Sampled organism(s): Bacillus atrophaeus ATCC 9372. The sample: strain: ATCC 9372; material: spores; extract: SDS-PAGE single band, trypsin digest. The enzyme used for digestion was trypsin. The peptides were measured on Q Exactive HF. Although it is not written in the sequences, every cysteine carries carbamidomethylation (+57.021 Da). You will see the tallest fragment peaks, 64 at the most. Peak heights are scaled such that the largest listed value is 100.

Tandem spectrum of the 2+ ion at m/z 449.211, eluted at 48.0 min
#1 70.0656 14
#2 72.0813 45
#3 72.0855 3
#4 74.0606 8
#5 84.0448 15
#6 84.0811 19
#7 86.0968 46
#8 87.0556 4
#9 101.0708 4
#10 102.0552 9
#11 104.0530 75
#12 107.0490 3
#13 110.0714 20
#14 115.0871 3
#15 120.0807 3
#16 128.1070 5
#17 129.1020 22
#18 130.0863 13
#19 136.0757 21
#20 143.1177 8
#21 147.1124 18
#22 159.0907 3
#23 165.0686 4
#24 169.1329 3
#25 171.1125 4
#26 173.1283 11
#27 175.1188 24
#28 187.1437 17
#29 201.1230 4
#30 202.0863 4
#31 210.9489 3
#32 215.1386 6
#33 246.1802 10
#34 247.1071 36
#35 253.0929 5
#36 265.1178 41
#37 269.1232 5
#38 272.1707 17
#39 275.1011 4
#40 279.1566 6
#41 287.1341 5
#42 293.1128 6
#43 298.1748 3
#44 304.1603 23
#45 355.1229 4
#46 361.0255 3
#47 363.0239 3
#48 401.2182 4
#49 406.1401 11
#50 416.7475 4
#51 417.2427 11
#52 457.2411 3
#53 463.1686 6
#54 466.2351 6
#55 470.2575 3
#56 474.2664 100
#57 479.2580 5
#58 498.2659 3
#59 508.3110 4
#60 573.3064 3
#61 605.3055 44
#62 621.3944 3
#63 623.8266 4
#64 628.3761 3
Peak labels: 175.12 y1, 304.16 y2, 417.24 y3, 474.27 y4, 605.31 y5, 293.11 b2, 287.13 y2-NH3, 457.24 y4-NH3, 275.10 b2-H2O, 406.14 b3-H2O, 463.17 b4-H2O, 102.06 a1, 265.12 a2, 143.12 int GI-CO, 171.11 int GI, 84.04 imm. E-H2O, 86.10 imm. L/I, 104.05 imm. M, 136.08 imm. Y
Best hit: EYMGIER (0.99)
Calculated monoisotopic mass: 896.4062 Da
Explained intensity: 55%
Backbone bonds with an ion: 5 of 6
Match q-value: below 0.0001
Protein match: thioredoxin-dependent peroxiredoxin (BATR1942_01935, A0ABM5LUJ2)
Organism: Bacillus atrophaeus
Residues the ladder does not order: E1-Y2